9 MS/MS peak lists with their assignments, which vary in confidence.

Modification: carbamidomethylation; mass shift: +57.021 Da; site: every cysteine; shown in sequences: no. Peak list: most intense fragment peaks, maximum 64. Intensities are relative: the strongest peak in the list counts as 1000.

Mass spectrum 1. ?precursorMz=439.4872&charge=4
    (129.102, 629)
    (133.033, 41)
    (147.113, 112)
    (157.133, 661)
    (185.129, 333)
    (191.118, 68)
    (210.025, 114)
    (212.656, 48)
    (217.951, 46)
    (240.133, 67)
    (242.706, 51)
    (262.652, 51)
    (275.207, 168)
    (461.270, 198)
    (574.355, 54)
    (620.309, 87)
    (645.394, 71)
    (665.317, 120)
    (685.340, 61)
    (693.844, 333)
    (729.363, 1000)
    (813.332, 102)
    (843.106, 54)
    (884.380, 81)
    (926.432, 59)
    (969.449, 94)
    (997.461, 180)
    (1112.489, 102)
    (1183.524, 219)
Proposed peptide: IALAFDRYCAIGEKK
ID confidence: 0.99
Error: +0.7 ppm
Matched peaks:
129.102,y1-H2O
147.113,y1
157.133,a2
185.129,b2
275.207,y2
461.270,y4
574.355,y5
620.309,y10++
645.394,y6
693.844,y11++
729.363,y12++

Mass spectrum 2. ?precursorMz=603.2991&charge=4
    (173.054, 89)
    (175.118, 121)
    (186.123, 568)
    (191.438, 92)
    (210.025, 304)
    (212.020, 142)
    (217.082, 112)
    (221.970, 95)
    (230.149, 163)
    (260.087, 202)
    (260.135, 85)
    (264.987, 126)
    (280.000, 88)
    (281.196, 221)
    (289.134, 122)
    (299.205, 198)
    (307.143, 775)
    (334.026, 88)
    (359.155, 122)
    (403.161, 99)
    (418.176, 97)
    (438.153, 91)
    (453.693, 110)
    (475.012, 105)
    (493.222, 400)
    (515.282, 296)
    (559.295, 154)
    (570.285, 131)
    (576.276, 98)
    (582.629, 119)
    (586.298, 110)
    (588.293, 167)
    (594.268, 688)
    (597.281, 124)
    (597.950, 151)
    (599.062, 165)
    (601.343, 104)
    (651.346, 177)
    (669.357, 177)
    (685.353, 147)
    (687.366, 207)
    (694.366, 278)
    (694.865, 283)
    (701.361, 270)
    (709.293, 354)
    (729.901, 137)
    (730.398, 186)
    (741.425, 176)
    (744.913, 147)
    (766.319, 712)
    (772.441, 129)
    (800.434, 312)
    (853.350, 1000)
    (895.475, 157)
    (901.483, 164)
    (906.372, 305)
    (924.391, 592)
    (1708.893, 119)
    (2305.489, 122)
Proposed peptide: GKISEWVTKVGDSVASGDTWCK
ID confidence: 0.99
Error: +1.6 ppm
Matched peaks:
173.054,internal GD
186.123,b2
217.082,internal SE
230.149,internal TK
260.087,internal GDS
281.196,b3-H2O
289.134,y2-H2O
299.205,b3
307.143,y2
359.155,internal VGDS
403.161,internal SEW
418.176,y7-H2O++
453.693,y8-H2O++
493.222,y3
515.282,b5
594.268,y4
685.353,b13-H2O++
694.366,b13++
694.865,b13++ iso1
701.361,b6
709.293,y5
766.319,y6
772.441,a7
800.434,b7
853.350,y7
901.483,b8
906.372,y8-H2O
924.391,y8

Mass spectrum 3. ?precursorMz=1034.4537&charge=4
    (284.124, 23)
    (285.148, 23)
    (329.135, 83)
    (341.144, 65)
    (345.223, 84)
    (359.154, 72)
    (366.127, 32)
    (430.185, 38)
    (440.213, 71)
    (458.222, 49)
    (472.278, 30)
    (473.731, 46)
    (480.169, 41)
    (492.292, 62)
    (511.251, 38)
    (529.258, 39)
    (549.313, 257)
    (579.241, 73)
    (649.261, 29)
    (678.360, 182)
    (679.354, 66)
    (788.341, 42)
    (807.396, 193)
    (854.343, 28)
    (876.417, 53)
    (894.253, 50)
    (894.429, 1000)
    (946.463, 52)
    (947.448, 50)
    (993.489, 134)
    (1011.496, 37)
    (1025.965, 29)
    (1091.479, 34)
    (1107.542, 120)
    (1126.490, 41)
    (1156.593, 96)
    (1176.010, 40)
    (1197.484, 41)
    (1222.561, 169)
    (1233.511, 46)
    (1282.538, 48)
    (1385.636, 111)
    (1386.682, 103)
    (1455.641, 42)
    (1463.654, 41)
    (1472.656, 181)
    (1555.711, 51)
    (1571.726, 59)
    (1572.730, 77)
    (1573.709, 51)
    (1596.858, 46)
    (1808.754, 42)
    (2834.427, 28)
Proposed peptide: no reliable match

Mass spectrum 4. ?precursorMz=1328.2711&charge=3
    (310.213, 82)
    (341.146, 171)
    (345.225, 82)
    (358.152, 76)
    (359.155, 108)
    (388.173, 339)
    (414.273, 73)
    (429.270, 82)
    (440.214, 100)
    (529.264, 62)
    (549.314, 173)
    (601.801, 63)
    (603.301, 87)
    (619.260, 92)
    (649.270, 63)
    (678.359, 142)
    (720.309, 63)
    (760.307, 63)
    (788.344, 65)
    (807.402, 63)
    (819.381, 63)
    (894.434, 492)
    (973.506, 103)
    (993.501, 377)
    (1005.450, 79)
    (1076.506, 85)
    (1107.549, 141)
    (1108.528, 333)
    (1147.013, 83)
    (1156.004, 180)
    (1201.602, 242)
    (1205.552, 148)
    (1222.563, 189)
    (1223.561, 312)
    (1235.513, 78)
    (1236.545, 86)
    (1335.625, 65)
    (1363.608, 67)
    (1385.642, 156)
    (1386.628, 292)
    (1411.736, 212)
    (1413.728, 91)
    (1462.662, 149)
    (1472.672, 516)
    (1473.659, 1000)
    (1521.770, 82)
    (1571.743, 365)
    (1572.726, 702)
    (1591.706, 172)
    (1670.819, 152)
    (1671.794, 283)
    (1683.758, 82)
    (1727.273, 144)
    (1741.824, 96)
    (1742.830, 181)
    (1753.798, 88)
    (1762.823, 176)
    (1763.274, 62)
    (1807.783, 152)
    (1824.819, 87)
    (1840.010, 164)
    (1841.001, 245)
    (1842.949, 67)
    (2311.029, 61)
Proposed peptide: unidentified

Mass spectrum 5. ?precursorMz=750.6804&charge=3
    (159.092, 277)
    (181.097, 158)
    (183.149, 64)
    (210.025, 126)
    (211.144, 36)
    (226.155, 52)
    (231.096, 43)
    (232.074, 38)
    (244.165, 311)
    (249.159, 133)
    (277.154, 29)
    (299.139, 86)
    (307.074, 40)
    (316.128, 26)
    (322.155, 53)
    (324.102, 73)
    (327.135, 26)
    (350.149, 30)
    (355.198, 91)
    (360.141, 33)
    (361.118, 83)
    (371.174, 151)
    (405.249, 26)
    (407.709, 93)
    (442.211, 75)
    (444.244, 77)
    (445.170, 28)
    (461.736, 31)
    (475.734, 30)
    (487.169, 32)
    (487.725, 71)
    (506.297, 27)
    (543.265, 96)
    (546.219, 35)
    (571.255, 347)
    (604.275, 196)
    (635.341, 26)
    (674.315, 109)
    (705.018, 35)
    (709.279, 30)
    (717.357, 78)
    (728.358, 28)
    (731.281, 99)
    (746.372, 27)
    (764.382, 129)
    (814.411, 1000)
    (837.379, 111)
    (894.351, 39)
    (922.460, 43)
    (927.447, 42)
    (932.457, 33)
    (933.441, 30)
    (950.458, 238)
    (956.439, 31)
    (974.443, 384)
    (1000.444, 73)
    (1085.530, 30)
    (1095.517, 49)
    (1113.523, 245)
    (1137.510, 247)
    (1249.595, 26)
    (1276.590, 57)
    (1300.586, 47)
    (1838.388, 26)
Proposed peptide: YLKTEEWYYCPLCAEPK
ID confidence: 0.99
Error: +0.9 ppm
Matched peaks:
159.092,immonium W
183.149,internal PL-CO
211.144,internal PL
226.155,y2-H2O
231.096,internal TE
232.074,internal CA
244.165,y2
249.159,a2
277.154,b2
299.139,internal YY-CO
316.128,internal EW
322.155,internal WY-CO
324.102,internal YC
327.135,internal YY
350.149,internal WY
355.198,y3-H2O
360.141,internal TEE
361.118,internal CAE
371.174,internal CPL
405.249,b3
407.709,y7++
442.211,internal PLCA
444.244,y4
445.170,internal EEW
475.734,b7++
487.169,internal YYC
487.725,y8++
506.297,b4
546.219,internal TEEW
571.255,internal PLCAE
604.275,y5
635.341,b5
717.357,y6
746.372,b6-H2O
764.382,b6
814.411,y7
922.460,a7
932.457,b7-H2O
933.441,b7-NH3
950.458,b7
956.439,y8-H2O
974.443,y8
1085.530,a8
1095.517,b8-H2O
1113.523,b8
1137.510,y9
1276.590,b9

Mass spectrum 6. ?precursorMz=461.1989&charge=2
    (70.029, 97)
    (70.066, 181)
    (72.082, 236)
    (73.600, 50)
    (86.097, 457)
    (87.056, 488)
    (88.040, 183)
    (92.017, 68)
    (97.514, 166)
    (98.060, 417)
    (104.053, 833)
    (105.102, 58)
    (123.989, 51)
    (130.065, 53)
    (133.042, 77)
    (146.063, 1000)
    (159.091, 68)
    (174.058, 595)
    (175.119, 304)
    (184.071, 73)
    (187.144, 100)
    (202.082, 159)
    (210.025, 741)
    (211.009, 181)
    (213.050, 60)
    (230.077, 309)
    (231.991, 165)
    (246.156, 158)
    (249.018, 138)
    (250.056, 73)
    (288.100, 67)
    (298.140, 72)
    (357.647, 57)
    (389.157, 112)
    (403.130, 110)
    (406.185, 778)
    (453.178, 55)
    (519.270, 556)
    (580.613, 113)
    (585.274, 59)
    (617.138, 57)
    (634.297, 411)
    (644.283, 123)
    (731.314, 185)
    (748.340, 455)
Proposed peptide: [+42.0106]-MNDICAR
ID confidence: 0.99
Error: -1.3 ppm
Matched peaks:
86.097,immonium L/I
87.056,immonium N
88.040,immonium D
104.053,immonium M
133.042,immonium C(cam)
146.063,a1
174.058,b1
175.119,y1
202.082,internal ND-CO
230.077,internal ND
246.156,y2
288.100,b2
389.157,y3-NH3
403.130,b3
406.185,y3
519.270,y4
634.297,y5
731.314,y6-NH3
748.340,y6

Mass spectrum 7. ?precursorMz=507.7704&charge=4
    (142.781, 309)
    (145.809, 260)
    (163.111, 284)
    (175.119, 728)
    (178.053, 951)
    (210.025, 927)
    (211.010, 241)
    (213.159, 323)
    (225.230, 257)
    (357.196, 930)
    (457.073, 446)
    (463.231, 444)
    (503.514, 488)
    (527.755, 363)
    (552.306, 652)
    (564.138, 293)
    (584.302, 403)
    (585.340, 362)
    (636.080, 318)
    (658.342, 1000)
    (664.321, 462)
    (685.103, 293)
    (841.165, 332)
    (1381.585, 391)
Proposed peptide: unidentified

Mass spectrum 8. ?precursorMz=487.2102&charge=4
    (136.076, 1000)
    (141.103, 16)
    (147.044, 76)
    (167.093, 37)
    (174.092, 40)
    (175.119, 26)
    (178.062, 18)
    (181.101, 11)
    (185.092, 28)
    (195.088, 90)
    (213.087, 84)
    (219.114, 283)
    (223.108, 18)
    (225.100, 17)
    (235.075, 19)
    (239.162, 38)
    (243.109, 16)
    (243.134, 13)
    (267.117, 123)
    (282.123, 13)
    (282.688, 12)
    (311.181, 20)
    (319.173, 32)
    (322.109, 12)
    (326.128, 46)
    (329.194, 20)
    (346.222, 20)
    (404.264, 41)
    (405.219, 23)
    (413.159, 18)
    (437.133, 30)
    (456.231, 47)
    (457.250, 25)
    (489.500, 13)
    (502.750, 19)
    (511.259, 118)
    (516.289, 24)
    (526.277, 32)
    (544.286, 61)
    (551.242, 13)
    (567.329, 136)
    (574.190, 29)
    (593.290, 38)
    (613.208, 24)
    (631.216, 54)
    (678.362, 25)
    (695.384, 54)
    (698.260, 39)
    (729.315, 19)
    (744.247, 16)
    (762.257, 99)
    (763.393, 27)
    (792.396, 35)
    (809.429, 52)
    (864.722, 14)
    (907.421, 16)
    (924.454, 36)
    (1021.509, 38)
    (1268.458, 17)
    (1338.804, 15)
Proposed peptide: YMGHSM[+15.9949]SDPDNQYRTK
ID confidence: 0.85
Other candidates: YM[+15.9949]GHSMSDPDNQYRTK [0.10]
The site of the modification is ambiguous.
Error: +1.2 ppm
Matched peaks, assuming the first:
136.076,immonium Y
167.093,internal GH-CO
185.092,internal DP-CO
195.088,internal GH
213.087,internal DP
225.100,internal HS
235.075,internal SM[+15.9949]
243.109,internal NQ
267.117,a2
282.123,internal GHS
322.109,internal SM[+15.9949]S
326.128,internal MGH
404.264,y3
405.219,y6++
413.159,internal MGHS
437.133,internal SM[+15.9949]SD
502.750,y8-NH3++
511.259,y8++
551.242,y14+++
567.329,y4
678.362,y5-NH3
695.384,y5
729.315,y12++
792.396,y6-NH3
809.429,y6
907.421,y7-NH3
924.454,y7
1021.509,y8

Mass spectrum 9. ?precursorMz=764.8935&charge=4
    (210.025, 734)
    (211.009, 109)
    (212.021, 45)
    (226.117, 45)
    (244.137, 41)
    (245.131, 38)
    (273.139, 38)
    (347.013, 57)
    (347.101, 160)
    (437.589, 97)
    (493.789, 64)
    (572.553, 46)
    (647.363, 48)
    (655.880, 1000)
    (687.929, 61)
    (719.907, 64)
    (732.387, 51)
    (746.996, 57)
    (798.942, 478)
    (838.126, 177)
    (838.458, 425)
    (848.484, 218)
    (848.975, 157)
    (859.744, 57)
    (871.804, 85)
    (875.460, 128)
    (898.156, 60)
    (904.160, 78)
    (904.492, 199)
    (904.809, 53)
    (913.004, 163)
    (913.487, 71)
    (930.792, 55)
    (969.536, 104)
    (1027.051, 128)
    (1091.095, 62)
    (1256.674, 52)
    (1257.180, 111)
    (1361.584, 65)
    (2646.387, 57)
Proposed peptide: unidentified

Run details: The study's record names Leishmania tarentolae and Trypanosoma cruzi cruzi. MS/MS acquired on Q Exactive.